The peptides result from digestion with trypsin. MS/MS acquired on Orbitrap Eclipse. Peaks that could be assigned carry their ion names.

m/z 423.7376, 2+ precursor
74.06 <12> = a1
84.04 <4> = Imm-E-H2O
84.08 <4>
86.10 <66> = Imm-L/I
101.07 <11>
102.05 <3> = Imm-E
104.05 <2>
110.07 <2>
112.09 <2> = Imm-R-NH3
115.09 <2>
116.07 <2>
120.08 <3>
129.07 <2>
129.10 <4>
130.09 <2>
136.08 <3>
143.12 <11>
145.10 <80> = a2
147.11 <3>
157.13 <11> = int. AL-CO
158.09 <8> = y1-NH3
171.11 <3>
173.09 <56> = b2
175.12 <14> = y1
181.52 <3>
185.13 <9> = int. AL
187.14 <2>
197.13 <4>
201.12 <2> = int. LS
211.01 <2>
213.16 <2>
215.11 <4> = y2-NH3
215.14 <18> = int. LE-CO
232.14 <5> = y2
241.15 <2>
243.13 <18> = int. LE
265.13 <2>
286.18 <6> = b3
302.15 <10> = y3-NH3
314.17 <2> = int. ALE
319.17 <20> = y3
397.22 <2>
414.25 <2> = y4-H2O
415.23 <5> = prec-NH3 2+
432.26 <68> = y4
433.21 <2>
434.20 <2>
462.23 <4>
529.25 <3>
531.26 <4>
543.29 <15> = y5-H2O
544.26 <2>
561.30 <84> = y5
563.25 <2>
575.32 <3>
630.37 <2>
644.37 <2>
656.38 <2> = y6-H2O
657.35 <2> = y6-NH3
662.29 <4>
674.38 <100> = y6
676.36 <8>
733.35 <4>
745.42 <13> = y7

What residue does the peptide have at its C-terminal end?
Arginine, written R.

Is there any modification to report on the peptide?
No, none.

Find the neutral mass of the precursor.
The neutral mass is 845.461 Da, from (m/z − 1.00728) × 2.

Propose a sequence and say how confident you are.
1. TALELSGR (99%)